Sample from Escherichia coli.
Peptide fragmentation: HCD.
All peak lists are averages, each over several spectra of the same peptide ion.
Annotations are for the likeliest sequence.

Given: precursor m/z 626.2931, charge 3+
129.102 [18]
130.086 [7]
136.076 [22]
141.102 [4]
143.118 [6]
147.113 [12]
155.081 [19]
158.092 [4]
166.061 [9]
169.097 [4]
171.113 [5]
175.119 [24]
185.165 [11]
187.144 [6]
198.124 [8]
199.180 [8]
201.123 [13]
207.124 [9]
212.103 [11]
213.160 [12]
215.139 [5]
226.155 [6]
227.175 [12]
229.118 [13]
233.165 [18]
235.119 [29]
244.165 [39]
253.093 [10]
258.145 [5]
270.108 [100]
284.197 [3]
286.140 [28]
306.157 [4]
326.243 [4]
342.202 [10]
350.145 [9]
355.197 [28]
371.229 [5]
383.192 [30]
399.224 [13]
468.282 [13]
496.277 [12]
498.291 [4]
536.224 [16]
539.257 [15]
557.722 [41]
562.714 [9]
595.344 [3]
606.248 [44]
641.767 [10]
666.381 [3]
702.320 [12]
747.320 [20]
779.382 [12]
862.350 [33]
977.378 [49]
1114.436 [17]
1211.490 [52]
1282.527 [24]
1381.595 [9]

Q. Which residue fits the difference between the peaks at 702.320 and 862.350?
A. Between the peaks lies a gap of 160.030, matching cysteine (C) with carbamidomethylation, for which the residue mass is 160.031.

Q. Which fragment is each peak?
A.
175.12 → y1+
539.26 → y5+
702.32 → y6+
862.35 → y7+
977.38 → y8+
1114.44 → y9+
557.72 → y9++
1211.49 → y10+
606.25 → y10++
1282.53 → y11+
641.77 → y11++
1381.60 → y12+
155.08 → b2+
270.11 → b3+
383.19 → b4+
496.28 → b5+
595.34 → b6+
666.38 → b7+
158.09 → y1-NH3+
355.20 → a4+
468.28 → a5+
141.10 → internal AP-CO
143.12 → internal VA-CO
169.10 → internal AP
171.11 → internal VA
185.17 → internal LV-CO
199.18 → internal LL-CO
201.12 → internal DL-CO
207.12 → internal PH-CO
213.16 → internal LV
227.18 → internal LL
229.12 → internal DL
235.12 → internal PH
253.09 → internal HD
284.20 → internal LVA
286.14 → internal GDL
306.16 → internal APH
326.24 → internal LLV
342.20 → internal DLL
350.15 → internal PHD
399.22 → internal GDLL
136.08 → Y immonium

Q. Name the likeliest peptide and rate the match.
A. {"PGDLLVAPHDC(cam)YGGSYR": "secure, 99%"}

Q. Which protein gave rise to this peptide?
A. Cystathionine gamma-synthase (metB, P00935), residues 90 to 106.